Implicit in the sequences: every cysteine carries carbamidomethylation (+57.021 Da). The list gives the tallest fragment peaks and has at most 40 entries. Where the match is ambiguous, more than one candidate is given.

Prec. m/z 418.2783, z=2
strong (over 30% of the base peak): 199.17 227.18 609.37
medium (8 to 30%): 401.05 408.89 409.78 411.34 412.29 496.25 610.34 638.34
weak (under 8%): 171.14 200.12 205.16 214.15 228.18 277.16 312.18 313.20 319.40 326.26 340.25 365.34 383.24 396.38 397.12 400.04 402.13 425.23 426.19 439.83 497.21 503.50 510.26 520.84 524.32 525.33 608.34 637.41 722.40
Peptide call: ILLAVNGK(+8), 98%
Mods: a heavy SILAC label on K8; Molecular formula: C32[13C]6H70N8[15N]2O10; Calculated monoisotopic mass: 834.5418 Da; Explained intensity: 67%; Cleavages seen: 5 of 7
Identified fragments:
199.17 → a2+
227.18 → b2+
312.18 → a3+
326.26 → y3+
340.25 → b3+
383.24 → a4+
411.34 → b4+
425.23 → y4+
496.25 → y5+
497.21 → y5+ isotope
609.37 → y6+
610.34 → y6+ isotope
722.40 → y7+

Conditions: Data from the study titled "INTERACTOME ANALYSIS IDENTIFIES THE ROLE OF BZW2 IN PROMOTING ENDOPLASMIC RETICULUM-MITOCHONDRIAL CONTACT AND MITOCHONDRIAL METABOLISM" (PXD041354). organism=Homo sapiens. Cleaved with trypsin. Instrument: Orbitrap Fusion (fragmentation by CID). Fragment masses are of low resolution, good to about 0.5 m/z.